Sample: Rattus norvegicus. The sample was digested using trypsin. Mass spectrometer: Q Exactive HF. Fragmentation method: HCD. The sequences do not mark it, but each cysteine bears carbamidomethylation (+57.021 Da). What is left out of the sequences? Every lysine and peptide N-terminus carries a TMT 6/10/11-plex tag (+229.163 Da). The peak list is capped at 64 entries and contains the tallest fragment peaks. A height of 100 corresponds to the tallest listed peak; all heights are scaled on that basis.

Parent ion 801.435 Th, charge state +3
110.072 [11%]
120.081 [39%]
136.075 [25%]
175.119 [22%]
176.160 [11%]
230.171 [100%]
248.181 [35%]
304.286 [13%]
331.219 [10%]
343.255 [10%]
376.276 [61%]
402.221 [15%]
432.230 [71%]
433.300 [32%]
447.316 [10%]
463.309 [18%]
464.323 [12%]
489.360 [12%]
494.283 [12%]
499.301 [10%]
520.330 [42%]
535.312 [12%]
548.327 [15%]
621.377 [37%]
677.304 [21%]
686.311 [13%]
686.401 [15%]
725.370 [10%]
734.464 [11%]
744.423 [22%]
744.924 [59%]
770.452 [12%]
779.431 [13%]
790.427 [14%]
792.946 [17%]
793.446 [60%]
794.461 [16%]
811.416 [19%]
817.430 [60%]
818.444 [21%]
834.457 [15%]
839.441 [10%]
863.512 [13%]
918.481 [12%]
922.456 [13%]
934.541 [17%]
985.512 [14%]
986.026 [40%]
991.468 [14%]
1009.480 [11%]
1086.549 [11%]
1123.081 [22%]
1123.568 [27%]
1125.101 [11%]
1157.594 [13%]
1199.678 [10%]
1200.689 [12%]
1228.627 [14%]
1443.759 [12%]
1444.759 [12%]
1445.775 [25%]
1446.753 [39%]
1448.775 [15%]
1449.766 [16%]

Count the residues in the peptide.
15 residues long.

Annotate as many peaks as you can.
376.276,y1
433.300,y2
548.327,y3
817.430,y6
986.026,y13^2
432.230,b2
918.481,b6
1228.627,b8
793.446,b9^2
985.512,b13^2
120.081,immonium F
136.075,immonium Y
230.171,tag ion

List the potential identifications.
SDPFLEFYKPGDDGK
Match confidence: secure
Could also be: none found
Another precursor seems to contribute: TYPDTDSFNTVAEITGSK/3 at m/z 802.08, with y2 463.309, b2 494.283, y3 520.330, y4 621.377, y5 734.464, y6 863.512, y7 934.541